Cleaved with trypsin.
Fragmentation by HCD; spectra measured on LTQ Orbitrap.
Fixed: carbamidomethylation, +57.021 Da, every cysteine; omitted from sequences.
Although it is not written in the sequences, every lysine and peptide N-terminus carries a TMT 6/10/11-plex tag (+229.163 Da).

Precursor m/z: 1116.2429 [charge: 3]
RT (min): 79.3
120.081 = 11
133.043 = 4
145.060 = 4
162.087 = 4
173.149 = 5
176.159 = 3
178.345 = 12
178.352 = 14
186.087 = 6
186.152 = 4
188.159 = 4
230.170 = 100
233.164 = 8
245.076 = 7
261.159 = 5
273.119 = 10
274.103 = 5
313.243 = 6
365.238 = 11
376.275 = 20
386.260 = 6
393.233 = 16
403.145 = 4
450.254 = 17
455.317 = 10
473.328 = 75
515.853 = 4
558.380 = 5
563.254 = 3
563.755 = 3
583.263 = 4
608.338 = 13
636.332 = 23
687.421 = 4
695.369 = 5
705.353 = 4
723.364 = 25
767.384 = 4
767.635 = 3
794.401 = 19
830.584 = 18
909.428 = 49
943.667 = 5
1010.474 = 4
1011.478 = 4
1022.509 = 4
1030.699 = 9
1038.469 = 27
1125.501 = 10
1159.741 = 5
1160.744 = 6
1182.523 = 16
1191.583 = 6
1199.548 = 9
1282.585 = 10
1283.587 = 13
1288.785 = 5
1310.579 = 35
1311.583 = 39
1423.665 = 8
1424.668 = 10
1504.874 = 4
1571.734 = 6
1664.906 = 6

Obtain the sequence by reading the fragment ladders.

In neutral form, the 3+ precursor at m/z 1116.2429 has a mass of 3345.707 Da.

From the C-terminus, the y series, with water plus one proton (19.018) as its origin:
y1 376.275: +357.257 = K(+229.16)
y2 473.328: +97.053 = P
y3 830.584: +357.256 = K(+229.16)
y4 943.667: +113.083 = L/I
y5 1030.699: +87.032 = S
y6 1159.741: +129.042 = E
y7 1288.785: +129.044 = E
Going from the last y ion to the whole peptide (MH+): 2057.93 = a stretch that the mass alone does not identify

The b series goes from the N-terminus, and its starting value is a proton (1.007):
b1 393.233: +392.226 = Y with the terminal +229.16
b2 450.254: +57.021 = G
b3 636.332: +186.078 = W
b4 723.364: +87.032 = S
b5 794.401: +71.037 = A
b6 909.428: +115.027 = D
b7 1038.469: +129.041 = E
b8 1125.501: +87.032 = S
b9 1182.523: +57.022 = G
b10 1310.579: +128.056 = Q
b11 1423.665: +113.086 = L/I

Joining the ladders at b 1423.665 and y 1288.785: 635.27 = a stretch that the mass alone does not identify

That gives YGWSADESGQL<gap 635.27>EESLKPK; these steps do not settle the rest. Mass does not tell L from I, so L stands for either.

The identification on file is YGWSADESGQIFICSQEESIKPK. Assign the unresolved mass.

The gap of 635.27 is FIC[Carbamidomethyl]SQ, calculated 635.274.
The whole peptide comes to 3345.716 Da, against 3345.707 measured.

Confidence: 99%
Explained peaks: 120.081 -> imm(F), 133.043 -> imm(C(cam)), 145.060 -> int SG, 186.087 -> int GQ, 230.170 -> tag ion, 233.164 -> int IF-CO, 245.076 -> int DE, 261.159 -> int IF, 273.119 -> int SGQ, 274.103 -> int SAD, 365.238 -> a1+, 376.275 -> y1+, 393.233 -> b1+, 403.145 -> int SADE, 450.254 -> b2+, 455.317 -> y2-H2O+, 473.328 -> y2+, 515.853 -> y5++, 558.380 -> int SIK, 608.338 -> a3+, 636.332 -> b3+, 687.421 -> int ESIK, 695.369 -> a4+, 705.353 -> b4-H2O+, 723.364 -> b4+, 794.401 -> b5+, 830.584 -> y3+, 909.428 -> b6+, 943.667 -> y4+, 1010.474 -> a7+, 1011.478 -> a7+ M+1, 1030.699 -> y5+, 1038.469 -> b7+, 1125.501 -> b8+, 1159.741 -> y6+, 1160.744 -> y6+ M+1, 1182.523 -> b9+, 1282.585 -> a10+, 1283.587 -> a10+ M+1, 1288.785 -> y7+, 1310.579 -> b10+, 1311.583 -> b10+ M+1, 1423.665 -> b11+, 1424.668 -> b11+ M+1